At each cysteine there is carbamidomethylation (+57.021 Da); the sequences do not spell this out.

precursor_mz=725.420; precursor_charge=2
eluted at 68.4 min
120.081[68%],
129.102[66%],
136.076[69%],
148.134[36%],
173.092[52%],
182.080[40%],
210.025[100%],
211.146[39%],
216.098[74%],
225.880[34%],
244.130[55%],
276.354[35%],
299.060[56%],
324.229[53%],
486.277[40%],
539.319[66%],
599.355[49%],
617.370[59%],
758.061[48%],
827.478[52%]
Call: TAAFLLPILSQIY - fair, 75%
Neutral mass: 1448.825 Da
Fragment ions:
120.081: Imm-F
136.076: Imm-Y
173.092: b2
182.080: y1
244.130: b3
324.229: LLP internal
486.277: b5-H2O
539.319: PILSQ internal
599.355: b6-H2O
617.370: b6

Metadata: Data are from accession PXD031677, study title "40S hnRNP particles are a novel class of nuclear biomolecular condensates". Sample: Homo sapiens. Cleaved with trypsin.